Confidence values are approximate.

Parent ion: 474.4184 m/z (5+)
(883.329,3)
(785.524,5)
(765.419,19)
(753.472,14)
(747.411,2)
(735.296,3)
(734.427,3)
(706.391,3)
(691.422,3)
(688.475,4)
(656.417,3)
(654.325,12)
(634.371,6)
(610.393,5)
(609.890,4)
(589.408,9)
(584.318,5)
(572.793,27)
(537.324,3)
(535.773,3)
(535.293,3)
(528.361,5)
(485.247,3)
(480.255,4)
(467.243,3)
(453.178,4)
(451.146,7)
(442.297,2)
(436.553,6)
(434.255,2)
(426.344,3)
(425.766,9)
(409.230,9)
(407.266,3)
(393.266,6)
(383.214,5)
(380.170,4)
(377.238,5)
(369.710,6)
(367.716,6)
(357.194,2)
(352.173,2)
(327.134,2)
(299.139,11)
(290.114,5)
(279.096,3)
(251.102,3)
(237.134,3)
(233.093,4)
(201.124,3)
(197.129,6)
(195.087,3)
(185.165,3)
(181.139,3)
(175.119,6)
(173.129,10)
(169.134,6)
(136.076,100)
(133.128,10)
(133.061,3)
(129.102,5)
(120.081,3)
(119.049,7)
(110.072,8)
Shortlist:
1. YDGDIGNYYYGQGHPMKPHR [very strong, 99%]
PTMs: none | Elemental formula: C106H146N30O31S | Mass error: +2.7 ppm | Matched intensity: 55% | Backbone bonds with an ion: 10 of 19 | From protein: Histone deacetylase 2 (HDAC2, Q92769) | Protein positions: 16-35 | Neutral mass: 2367.056 Da
Peak assignments: 110.072 is immonium H, 136.076 is immonium Y, 175.119 is y1, 195.087 is GH internal, 251.102 is a2, 279.096 is b2, 299.139 is YY-CO internal, 327.134 is YY internal, 357.194 is PMK internal, 380.170 is GQGH internal, 383.214 is y6(2+), 409.230 is y3, 436.553 is y11(3+), 451.146 is b4, 480.255 is y8(2+), 535.773 is y9-NH3(2+), 537.324 is y4, 572.793 is y10(2+), 654.325 is y11(2+), 735.296 is b7, 765.419 is y6

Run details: The sample was obtained from Homo sapiens. Sample details: extract: whole proteome; method: triplex SILAC (light/medium/heavy), basic reversed-phase fractionation, Q Exactive; silac mix: light DMSO, medium lenalidomide 1 uM, heavy lenalidomide 10 uM; fraction: 05. Fragmentation was done with HCD.